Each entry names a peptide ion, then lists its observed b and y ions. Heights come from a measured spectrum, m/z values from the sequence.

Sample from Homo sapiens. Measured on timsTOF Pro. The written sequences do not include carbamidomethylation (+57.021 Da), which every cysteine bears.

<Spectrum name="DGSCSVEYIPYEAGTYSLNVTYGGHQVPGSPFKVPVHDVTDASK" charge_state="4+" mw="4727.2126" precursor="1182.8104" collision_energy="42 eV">
<MZ>420.118 507.150 606.219 735.261 898.325 1011.409</MZ>
<relInt>82 41 77 50 100 78</relInt>
<ann>"b4" "b5" "b6" "b7" "b8" "b9"</ann>
</Spectrum>

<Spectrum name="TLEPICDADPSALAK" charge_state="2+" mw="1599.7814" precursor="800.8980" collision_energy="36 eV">
<MZ>215.139 218.150 331.234 344.182 441.234 554.318 586.356 701.383 772.420 829.376 887.447 1047.478 1257.614 1386.657</MZ>
<relInt>37 59 100 51 46 59 66 36 36 56 36 37 26 53</relInt>
<ann>"b2" "y2" "y3" "b3" "b4" "b5" "y6" "y7" "y8" "b7" "y9" "y10" "y12" "y13"</ann>
</Spectrum>

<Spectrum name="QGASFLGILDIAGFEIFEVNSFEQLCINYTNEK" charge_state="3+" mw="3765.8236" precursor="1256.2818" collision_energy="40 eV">
<MZ>390.198 491.225 491.246 641.808 654.309 661.330 706.330 768.352 774.414 880.401 881.436 887.499 1002.525 1041.467 1115.609 1186.647 1262.589 1326.618 1411.652</MZ>
<relInt>58 100 92 52 66 41 83 92 74 92 33 28 80 71 35 33 58 40 52</relInt>
<ann>"y3" "b5" "y4" "y10^2" "y5" "b7" "y11^2" "y6" "b8" "y14^2" "y7" "b9" "b10" "y8" "b11" "b12" "y20^2" "y22^2" "y11"</ann>
</Spectrum>

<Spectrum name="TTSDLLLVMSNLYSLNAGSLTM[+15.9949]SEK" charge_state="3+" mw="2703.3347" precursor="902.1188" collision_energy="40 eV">
<MZ>362.681 363.187 510.223 518.246 611.271 631.330 724.355 744.414 811.387 843.482 868.408 939.445 974.523 980.971 1053.488 1253.604 1288.682</MZ>
<relInt>94 58 100 53 61 63 27 57 36 70 17 86 27 41 30 26 62</relInt>
<ann>"y6^2" "y3" "y4" "b5" "y5" "b6" "y6" "b7" "y7" "b8" "y8" "y9" "b9" "y18^2" "y10" "y12" "b12"</ann>
</Spectrum>

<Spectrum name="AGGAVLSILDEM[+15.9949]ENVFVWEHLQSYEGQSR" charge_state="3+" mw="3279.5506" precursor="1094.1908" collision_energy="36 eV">
<MZ>262.151 356.193 390.210 469.277 556.309 576.274 669.393 760.350 782.477 826.369 897.504 1026.547 1067.512 1107.530 1250.048 1306.590</MZ>
<relInt>56 85 82 94 57 48 9 95 62 57 29 26 100 73 66 45</relInt>
<ann>"y2" "b5" "y3" "b6" "b7" "y5" "b8" "y12^2" "b9" "y7" "b10" "b11" "y9" "b20^2" "y20^2" "y21^2"</ann>
</Spectrum>

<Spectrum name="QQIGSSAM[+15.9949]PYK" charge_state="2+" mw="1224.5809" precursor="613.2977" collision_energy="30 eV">
<MZ>257.124 310.176 370.208 407.229 554.264 625.301 672.331 712.333 799.365 856.387 916.419 969.471 1079.483</MZ>
<relInt>100 74 47 91 99 11 30 45 30 49 29 39 22</relInt>
<ann>"b2" "y2" "b3" "y3" "y4" "y5" "b7" "y6" "y7" "y8" "b9" "y9" "b10"</ann>
</Spectrum>

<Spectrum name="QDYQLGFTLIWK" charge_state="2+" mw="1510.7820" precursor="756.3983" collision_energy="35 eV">
<MZ>333.192 407.156 446.276 535.215 559.360 648.299 660.408 705.320 807.476 852.389 864.498 953.436 977.582 1066.520 1105.641 1179.604 1268.704</MZ>
<relInt>49 61 37 6 100 52 41 48 68 37 32 37 59 30 30 29 45</relInt>
<ann>"y2" "b3" "y3" "b4" "y4" "b5" "y5" "b6" "y6" "b7" "y7" "b8" "y8" "b9" "y9" "b10" "y10"</ann>
</Spectrum>

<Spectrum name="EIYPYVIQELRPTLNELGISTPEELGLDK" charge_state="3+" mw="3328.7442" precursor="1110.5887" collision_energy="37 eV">
<MZ>406.197 765.382 801.930 807.915 878.466 900.467 963.507 980.015 1036.557 1041.557 1121.609 1165.126 1258.652 1283.192 1404.752</MZ>
<relInt>80 56 78 28 78 44 89 37 39 83 49 32 67 77 100</relInt>
<ann>"b3" "b6" "b13^2" "y15^2" "b7" "y8" "y18^2" "b16^2" "b17^2" "y19^2" "b19^2" "b20^2" "y12" "y23^2" "b11"</ann>
</Spectrum>

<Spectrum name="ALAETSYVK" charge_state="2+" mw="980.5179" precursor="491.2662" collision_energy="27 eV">
<MZ>409.245 496.277 573.288 597.324 726.367 797.404 910.488</MZ>
<relInt>19 24 4 35 36 100 29</relInt>
<ann>"y3" "y4" "b6" "y5" "y6" "y7" "y8"</ann>
</Spectrum>